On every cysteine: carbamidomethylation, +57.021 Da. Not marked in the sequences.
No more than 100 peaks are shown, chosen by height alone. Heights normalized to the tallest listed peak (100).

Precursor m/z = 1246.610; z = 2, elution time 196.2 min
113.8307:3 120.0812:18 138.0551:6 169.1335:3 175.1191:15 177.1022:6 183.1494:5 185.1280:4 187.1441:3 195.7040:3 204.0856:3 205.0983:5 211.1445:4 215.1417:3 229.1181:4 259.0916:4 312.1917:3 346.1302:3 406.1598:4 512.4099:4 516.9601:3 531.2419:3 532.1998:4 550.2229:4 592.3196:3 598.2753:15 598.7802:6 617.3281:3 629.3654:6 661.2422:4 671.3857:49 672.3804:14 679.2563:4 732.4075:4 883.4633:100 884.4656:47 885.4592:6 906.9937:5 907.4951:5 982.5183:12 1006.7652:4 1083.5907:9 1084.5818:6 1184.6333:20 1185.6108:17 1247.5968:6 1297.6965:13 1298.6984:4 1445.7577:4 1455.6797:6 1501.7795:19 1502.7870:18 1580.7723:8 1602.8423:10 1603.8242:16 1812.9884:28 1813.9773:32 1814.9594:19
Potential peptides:
1. GFEESEPLTGFLTTVPDGPTQLR with an M+1 precursor 90%
Elemental formula: C111H171N27O38; Theoretical neutral mass: 2490.2278 Da; Cleavages seen: 12 of 22; From protein: Tenascin-X (TNXB, P22105); Residues: 3830-3852; Taxon: Homo sapiens; Residues the ladder does not order: G1-F2, E3-S5, P7-L8, G10-F11, P16-D17, G18-L22
Peak labels: 120.0812 (imm F), 175.1191 (y1), 177.1022 (a2), 183.1494 (int. PL-CO), 205.0983 (b2), 211.1445 (int. PL), 259.0916 (int. EE), 312.1917 (int. PLT), 406.1598 (int. FEE), 532.1998 (b5-H2O), 550.2229 (b5), 629.3654 (int. PLTGFL), 661.2422 (b6-H2O), 671.3857 (y6), 679.2563 (b6), 883.4633 (y8), 884.4656 (y8 13C), 906.9937 (y17 2+), 907.4951 (y17 2+ 13C), 982.5183 (y9), 1083.5907 (y10), 1184.6333 (y11), 1297.6965 (y12), 1298.6984 (y12 13C), 1501.7795 (y14), 1502.7870 (y14 13C), 1602.8423 (y15), 1812.9884 (y17), 1813.9773 (y17 13C)

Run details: In terms of species, the sample is from Homo sapiens. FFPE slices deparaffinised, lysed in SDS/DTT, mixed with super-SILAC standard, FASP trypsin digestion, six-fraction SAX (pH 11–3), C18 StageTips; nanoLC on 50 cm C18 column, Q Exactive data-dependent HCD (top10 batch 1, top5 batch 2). Experimental condition: material: formalin-fixed paraffin-embedded tumor tissue; clinical group: diffuse large B-cell lymphoma; mixed: patient tumor and super-SILAC cell line standard; extract: tryptic peptides, strong anion exchange fractionation. Digestion of the proteins employed trypsin. For these spectra the fragmentation method was HCD.